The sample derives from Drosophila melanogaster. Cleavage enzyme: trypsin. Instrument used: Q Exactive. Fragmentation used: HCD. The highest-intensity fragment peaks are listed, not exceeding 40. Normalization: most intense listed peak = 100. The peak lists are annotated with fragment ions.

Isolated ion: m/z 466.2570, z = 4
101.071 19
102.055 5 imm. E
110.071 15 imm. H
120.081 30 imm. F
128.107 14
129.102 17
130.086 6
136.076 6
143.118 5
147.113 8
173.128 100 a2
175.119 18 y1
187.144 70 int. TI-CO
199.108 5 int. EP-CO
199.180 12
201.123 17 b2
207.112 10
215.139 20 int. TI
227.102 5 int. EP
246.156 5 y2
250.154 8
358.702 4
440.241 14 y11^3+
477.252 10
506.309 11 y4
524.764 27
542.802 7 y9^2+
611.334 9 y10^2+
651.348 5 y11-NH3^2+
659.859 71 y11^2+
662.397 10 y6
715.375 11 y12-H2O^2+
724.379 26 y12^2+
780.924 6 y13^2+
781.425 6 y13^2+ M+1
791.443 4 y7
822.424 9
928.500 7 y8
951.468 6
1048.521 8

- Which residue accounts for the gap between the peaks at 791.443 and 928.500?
  That is a gap of 137.057, so it matches histidine (H) (residue mass 137.059).

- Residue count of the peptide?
  Peptide length = 16 residues.

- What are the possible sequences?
  1. TVTIEPHRHEGVFIAR (99%)

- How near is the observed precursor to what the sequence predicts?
  With a calculated m/z of 466.2562, the error comes to +1.6 ppm.

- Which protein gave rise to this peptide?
  rRNA 2'-O-methyltransferase fibrillarin (Fib, Q9W1V3), residues 110 to 125.